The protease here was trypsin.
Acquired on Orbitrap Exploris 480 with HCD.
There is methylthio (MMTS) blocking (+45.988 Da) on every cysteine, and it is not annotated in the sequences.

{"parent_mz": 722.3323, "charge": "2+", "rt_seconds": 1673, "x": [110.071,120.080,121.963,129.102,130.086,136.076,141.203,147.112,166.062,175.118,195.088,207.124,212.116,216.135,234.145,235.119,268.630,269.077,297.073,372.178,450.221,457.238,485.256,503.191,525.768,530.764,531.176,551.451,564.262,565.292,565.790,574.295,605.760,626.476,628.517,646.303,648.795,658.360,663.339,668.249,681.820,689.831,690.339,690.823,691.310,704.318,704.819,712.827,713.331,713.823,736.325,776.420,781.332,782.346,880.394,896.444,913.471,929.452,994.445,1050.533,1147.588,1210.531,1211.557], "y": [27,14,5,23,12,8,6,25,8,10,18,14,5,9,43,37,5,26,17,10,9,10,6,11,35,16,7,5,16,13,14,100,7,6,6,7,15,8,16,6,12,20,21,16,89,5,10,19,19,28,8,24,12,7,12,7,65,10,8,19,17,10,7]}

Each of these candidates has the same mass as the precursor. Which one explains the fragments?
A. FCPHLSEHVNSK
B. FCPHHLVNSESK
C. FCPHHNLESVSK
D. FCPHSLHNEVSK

Choose B, FCPHHLVNSESK.

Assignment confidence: 99%
Fragment ions: 110.071 -> imm(H), 120.080 -> imm(F), 129.102 -> y1-18, 130.086 -> y1-17, 147.112 -> y1, 207.124 -> internal-PH-28, 216.135 -> y2-18, 234.145 -> y2, 235.119 -> internal-PH, 269.077 -> a2, 297.073 -> b2, 372.178 -> internal-PHH, 450.221 -> y4, 457.238 -> y8^2, 503.191 -> a4, 525.768 -> y9^2, 531.176 -> b4, 564.262 -> y5, 565.292 -> y10-18^2, 565.790 -> y10-17^2, 574.295 -> y10^2, 605.760 -> b10^2, 646.303 -> y6-17, 648.795 -> y11^2, 663.339 -> y6, 668.249 -> b5, 713.331 -> p-18^2, 713.823 -> p-17^2, 776.420 -> y7, 781.332 -> b6, 880.394 -> b7, 896.444 -> y8-17, 913.471 -> y8, 994.445 -> b8, 1050.533 -> y9, 1147.588 -> y10, 1210.531 -> b10